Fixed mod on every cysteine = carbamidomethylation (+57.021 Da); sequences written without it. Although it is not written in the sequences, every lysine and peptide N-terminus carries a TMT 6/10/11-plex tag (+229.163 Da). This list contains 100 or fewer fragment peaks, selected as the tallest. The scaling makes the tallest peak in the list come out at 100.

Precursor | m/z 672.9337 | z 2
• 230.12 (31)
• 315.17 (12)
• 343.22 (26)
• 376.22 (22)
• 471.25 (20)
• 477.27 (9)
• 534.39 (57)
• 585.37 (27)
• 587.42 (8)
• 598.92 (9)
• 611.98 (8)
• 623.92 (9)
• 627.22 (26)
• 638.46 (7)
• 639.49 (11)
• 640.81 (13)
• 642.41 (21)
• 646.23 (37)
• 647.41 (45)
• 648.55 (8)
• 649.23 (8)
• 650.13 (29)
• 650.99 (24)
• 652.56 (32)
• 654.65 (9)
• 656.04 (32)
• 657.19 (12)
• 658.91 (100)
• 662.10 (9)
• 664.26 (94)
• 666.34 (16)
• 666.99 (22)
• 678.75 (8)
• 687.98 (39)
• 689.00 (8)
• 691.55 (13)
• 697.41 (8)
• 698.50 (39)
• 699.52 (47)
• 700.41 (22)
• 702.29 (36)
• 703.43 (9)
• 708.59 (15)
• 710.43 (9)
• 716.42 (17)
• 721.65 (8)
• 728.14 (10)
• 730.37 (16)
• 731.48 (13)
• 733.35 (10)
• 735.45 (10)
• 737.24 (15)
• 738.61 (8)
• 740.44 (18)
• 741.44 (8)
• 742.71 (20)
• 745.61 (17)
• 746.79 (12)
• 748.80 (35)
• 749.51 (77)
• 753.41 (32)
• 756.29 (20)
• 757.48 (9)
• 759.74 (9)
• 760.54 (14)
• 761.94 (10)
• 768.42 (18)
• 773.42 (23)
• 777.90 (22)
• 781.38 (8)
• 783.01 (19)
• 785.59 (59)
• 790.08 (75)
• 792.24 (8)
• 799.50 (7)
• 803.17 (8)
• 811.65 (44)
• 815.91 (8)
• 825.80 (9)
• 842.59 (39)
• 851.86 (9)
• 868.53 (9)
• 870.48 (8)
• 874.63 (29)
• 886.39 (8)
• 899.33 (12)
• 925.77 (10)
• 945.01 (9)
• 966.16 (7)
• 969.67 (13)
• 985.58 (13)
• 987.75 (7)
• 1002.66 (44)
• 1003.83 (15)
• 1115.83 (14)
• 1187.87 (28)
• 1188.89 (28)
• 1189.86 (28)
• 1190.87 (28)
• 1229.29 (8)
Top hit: IQNLLGTK (high)
Formula: C55[13C]8H111N13[15N]2O16 | Mass error: -1.0 ppm | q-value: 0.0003 | From protein: Nesprin-1 (SYNE1, Q8NF91) | Position in protein: 1962-1969 | Taxon: Homo sapiens | Measured neutral mass: 1343.853 Da | Residues the ladder does not order: none
Peak assignments:
343.22	b1
376.22	y1
471.25	b2
477.27	y2
534.39	y3
585.37	b3
647.41	y4
648.55	y4 M+1
664.26	parent-H2O++
698.50	b4
760.54	y5
811.65	b5
868.53	b6
874.63	y6
969.67	b7
1002.66	y7
1003.83	y7 M+1

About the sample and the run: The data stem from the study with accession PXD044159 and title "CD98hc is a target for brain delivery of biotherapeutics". The sample originates from Homo sapiens. The peptides come from proteins digested with trypsin. The fragmentation method was CID, and the measurements were made on Orbitrap Fusion. Fragment masses are of low resolution, good to about 0.5 m/z.